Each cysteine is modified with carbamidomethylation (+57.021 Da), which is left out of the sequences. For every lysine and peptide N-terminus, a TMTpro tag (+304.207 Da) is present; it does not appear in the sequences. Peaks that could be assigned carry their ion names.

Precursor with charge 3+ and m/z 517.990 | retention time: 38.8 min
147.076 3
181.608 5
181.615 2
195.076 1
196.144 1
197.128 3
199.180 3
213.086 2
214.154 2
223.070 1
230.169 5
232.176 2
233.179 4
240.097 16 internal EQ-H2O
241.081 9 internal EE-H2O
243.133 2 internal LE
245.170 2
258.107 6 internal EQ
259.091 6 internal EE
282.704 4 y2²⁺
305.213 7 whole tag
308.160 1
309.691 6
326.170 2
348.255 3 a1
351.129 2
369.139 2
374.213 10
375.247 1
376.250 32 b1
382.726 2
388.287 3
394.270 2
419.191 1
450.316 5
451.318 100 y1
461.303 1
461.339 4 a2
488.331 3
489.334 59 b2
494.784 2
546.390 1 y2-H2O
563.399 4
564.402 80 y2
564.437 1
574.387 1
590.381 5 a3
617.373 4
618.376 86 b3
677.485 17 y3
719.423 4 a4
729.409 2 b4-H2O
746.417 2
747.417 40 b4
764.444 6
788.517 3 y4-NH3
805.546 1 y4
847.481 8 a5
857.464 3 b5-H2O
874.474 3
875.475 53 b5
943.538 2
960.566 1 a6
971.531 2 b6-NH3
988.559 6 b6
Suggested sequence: ALEEQLLK (confidence 99%)
Mods: only the fixed ones | Calculated mass: 1550.9529 Da | Explained intensity: 85% | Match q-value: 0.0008 | Organism: Homo sapiens | Precursor neutral mass: 1550.948 Da | Order not shown by the fragments: none

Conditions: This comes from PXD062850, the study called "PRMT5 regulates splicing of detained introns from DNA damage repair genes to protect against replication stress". The specimen is from Homo sapiens. Experimental condition: material: Merkel cell carcinoma cells. Enzyme used for proteolysis: trypsin. Fragmentation: HCD; instrument: Orbitrap Eclipse.